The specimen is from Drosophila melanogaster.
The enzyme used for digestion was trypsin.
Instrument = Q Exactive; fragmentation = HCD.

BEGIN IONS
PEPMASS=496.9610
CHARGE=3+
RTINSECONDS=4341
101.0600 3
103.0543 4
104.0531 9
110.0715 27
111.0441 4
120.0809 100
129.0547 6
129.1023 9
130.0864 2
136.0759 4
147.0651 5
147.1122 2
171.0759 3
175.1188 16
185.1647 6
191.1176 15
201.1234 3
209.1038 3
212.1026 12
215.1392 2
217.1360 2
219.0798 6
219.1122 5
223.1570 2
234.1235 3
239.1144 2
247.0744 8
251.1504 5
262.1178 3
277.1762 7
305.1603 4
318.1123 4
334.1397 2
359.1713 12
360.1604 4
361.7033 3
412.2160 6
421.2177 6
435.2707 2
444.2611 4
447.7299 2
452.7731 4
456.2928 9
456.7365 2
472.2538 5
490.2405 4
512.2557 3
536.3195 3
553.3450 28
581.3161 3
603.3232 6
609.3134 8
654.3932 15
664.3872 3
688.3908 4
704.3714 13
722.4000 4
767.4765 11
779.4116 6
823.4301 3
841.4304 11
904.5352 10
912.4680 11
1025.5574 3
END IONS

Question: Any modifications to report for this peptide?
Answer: No.

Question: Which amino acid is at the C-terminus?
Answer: Arginine, R.

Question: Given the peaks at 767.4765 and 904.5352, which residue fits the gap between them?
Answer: Observed 137.0587, residue mass 137.0589, matched to histidine (H).

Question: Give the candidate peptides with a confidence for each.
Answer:
1. IPNFLHLTPPAIR [very high, 99%]

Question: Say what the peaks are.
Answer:
| m/z | ion |
|---|---|
| 110.0715 | imm. H |
| 120.0809 | imm. F |
| 175.1188 | y(1) |
| 212.1026 | internal PN |
| 215.1392 | internal LT |
| 223.1570 | internal LH-CO |
| 234.1235 | internal NF-CO |
| 251.1504 | internal LH |
| 262.1178 | internal NF |
| 277.1762 | y(5)(2+) |
| 359.1713 | internal PNF |
| 361.7033 | b(6)(2+) |
| 444.2611 | y(8)-NH3(2+) |
| 452.7731 | y(8)(2+) |
| 456.2928 | y(4) |
| 472.2538 | b(4) |
| 536.3195 | y(5)-NH3 |
| 553.3450 | y(5) |
| 609.3134 | internal PNFLH |
| 654.3932 | y(6) |
| 688.3908 | y(12)(2+) |
| 722.4000 | b(6) |
| 767.4765 | y(7) |
| 904.5352 | y(8) |

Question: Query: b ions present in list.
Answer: b4 and b6.

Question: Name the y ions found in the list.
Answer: y1, y4, y5, y6, y7, y8 and y12.